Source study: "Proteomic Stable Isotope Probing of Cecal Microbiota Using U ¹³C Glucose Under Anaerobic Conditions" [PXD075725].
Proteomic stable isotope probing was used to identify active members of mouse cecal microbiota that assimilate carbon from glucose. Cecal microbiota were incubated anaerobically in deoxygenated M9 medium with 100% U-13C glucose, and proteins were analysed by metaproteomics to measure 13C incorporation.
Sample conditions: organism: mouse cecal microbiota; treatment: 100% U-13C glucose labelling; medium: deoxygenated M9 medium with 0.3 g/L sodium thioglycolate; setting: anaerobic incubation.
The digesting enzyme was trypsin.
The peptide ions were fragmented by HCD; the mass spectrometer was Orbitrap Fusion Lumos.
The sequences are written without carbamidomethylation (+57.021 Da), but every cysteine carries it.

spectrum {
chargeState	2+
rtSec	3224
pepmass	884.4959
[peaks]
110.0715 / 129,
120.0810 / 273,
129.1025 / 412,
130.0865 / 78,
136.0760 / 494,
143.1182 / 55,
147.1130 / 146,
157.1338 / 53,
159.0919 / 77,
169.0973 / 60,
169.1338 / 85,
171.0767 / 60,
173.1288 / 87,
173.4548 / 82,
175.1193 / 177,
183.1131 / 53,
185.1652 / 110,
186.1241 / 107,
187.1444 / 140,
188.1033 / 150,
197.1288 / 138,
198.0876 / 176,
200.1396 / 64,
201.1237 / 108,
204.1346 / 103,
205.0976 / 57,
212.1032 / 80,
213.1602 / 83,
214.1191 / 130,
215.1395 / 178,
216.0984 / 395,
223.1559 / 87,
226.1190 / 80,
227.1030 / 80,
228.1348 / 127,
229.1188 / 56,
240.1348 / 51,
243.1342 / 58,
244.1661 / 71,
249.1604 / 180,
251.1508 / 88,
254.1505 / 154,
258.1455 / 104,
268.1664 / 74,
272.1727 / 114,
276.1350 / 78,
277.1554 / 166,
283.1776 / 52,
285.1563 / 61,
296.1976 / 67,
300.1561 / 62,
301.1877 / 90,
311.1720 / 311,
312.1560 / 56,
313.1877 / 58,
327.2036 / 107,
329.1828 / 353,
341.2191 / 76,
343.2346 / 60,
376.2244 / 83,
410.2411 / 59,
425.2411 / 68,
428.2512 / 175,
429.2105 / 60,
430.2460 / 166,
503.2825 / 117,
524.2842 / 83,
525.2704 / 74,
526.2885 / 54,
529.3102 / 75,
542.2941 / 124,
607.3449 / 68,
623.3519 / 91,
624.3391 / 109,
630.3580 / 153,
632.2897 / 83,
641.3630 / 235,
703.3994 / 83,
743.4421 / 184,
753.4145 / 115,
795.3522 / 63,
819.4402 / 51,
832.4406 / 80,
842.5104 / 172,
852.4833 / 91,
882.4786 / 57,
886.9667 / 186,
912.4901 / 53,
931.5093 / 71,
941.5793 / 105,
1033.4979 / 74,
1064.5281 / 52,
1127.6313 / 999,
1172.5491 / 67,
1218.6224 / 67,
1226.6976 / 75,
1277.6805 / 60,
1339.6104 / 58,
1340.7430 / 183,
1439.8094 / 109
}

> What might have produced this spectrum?
1) NTIVNVPVVETVQVEK, probability 0.99

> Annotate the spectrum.
129.10 -> y1-H2O; 130.09 -> y1-NH3; 147.11 -> y1; 188.10 -> a2; 198.09 -> b2-H2O; 216.10 -> b2; 258.15 -> y2-H2O; 296.20 -> int VPV; 301.19 -> a3; 311.17 -> b3-H2O; 312.16 -> b3-NH3; 313.19 -> int VNV; 327.20 -> int IVN; 329.18 -> b3; 410.24 -> b4-H2O; 425.24 -> int PVVE; 428.25 -> b4; 503.28 -> y4; 524.28 -> b5-H2O; 525.27 -> b5-NH3; 526.29 -> int PVVET; 542.29 -> b5; 623.35 -> b6-H2O; 624.34 -> b6-NH3; 641.36 -> b6; 703.40 -> y6; 832.44 -> y7; 931.51 -> y8; 1127.63 -> y10; 1226.70 -> y11; 1340.74 -> y12; 1439.81 -> y13
Likely co-fragmented peptide: ITGVTNNYEATKDSDVVVITSGIPR [z=3] - 175.12 -> y1; 215.14 -> b2; 272.17 -> y2; 529.31 -> y5; 630.36 -> y6; 743.44 -> y7; 842.51 -> y8; 941.58 -> y9